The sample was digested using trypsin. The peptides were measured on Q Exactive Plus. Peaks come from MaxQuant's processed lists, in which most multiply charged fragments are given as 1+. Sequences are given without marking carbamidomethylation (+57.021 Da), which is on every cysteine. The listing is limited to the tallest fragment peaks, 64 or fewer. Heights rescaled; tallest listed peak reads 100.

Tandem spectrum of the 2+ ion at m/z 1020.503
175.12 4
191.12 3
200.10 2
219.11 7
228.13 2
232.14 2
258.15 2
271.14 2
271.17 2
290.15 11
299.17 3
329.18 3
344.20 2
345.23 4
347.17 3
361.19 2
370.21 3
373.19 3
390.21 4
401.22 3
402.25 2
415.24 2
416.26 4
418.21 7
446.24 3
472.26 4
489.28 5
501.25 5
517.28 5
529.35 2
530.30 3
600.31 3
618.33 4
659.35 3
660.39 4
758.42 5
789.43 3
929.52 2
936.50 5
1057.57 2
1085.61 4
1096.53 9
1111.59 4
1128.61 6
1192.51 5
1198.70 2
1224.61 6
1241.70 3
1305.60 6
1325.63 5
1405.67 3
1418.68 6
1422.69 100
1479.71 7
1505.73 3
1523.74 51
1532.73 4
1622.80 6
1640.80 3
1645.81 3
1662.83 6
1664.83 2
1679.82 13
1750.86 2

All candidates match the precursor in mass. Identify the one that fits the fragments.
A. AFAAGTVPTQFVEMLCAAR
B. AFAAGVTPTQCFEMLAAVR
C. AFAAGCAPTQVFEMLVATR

B; AFAAGVTPTQCFEMLAAVR.

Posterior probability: 99%
Peaks accounted for: 1422.69 -> y12; 1523.74 -> y13; 1679.82 -> y15; 290.15 -> b3; 1096.53 -> y9; 219.11 -> b2; 418.21 -> b5; 1622.80 -> y14; 489.28 -> a6; 1325.63 -> y11; 936.50 -> y8; 517.28 -> b6; 660.39 -> y6; 390.21 -> a5; 416.26 -> y4; 175.12 -> y1; 618.33 -> b7; 345.23 -> y3; 299.17 -> internal AAGV; 329.18 -> internal AGVT; 789.43 -> y7; 191.12 -> a2; 347.17 -> internal FAAG; 1405.67 -> y12-NH3; 600.31 -> b7-H2O; 1505.73 -> y13-H2O; 258.15 -> internal GVT; 1750.86 -> y16; 228.13 -> internal AGV; 361.19 -> b4; 200.10 -> internal AAG; 529.35 -> y5